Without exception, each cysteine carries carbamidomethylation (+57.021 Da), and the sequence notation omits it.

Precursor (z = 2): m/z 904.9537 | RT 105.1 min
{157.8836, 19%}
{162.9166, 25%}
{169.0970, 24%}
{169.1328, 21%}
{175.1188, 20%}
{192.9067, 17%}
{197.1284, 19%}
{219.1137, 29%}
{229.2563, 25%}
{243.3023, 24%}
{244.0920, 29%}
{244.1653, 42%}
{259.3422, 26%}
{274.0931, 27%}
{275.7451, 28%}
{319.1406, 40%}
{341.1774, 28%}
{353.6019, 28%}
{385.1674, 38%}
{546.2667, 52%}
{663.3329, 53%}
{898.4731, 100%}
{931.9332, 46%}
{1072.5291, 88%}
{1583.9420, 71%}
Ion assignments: 244.1653 is y2; 546.2667 is y5; 898.4731 is y9; 1072.5291 is y11; 219.1137 is b2; 341.1774 is y3-NH3; 319.1406 is int. FGN
Rank 1: FASFGNLSSPAAIMGNPK (confidence 0.90)
Explained intensity: 41%
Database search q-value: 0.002
Order taken from the database: F1-A2, S3-L7, P10-I13, M14-N16, P17-K18

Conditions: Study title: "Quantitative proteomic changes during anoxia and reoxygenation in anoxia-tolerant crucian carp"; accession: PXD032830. Sample conditions: organism: Carassius carassius. Protein cleavage by trypsin. MS used: Q Exactive.